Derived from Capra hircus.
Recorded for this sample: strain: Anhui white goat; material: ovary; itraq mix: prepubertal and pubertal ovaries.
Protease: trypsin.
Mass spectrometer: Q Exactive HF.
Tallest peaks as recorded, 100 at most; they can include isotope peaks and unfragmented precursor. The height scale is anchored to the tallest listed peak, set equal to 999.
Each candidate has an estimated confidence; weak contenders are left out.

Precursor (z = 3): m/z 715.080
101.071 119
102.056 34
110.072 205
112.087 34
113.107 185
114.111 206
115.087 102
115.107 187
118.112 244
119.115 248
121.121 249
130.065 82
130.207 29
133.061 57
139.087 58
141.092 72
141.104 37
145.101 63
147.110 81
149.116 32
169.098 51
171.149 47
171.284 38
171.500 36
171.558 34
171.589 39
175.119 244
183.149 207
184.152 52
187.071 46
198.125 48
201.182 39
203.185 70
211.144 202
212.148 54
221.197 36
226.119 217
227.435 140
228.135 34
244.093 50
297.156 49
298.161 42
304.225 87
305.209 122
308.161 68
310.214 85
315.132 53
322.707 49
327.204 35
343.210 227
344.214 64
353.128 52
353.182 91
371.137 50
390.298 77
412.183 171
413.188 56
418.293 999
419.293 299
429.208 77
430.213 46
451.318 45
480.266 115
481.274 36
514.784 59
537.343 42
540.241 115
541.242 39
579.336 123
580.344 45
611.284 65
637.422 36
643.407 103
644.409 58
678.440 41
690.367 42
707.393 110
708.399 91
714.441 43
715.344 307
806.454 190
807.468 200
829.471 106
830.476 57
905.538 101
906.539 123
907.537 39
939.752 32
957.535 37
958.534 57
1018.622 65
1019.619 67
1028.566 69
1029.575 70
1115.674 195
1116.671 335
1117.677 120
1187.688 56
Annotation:
101.071  imm(Q)
110.072  imm(H)
112.087  imm(R-NH3)
113.107  tag reporter
114.111  tag reporter
115.107  tag reporter
118.112  tag reporter
119.115  tag reporter
121.121  tag reporter
169.098  int AP
175.119  y1+
183.149  int PL-CO
184.152  int PL-CO M+1
187.071  int AD
198.125  int PQ-CO
211.144  int PL
212.148  int PL M+1
226.119  int PQ
228.135  int VQ
244.093  int DQ
297.156  int PQA
310.214  int PLV
315.132  int QAD
327.204  int VVQ
343.210  y3+
344.214  y3+ M+1
390.298  a1+
412.183  int PQAD
413.188  int PQAD M+1
418.293  b1+
419.293  b1+ M+1
480.266  y4+
481.274  y4+ M+1
537.343  int PLVVQ
540.241  int PQADQ
541.242  int PQADQ M+1
579.336  y5+
580.344  y5+ M+1
643.407  b3+
644.409  b3+ M+1
690.367  y6-NH3+
707.393  y6+
708.399  y6+ M+1
806.454  y7+
829.471  b5+
830.476  b5+ M+1
905.538  y8+
957.535  b6+
1018.622  y9+
1019.619  y9+ M+1
1028.566  b7+
1029.575  b7+ M+1
1115.674  y10+
Best candidate: (+304.21)-LPQADQAPLVVQVHPAR
Posterior probability: 99%
Theoretical neutral mass: 2142.2216 Da; Explained intensity: 67%; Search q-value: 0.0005; Neutral mass: 2142.218 Da; Cleavage: one end was not made by the enzyme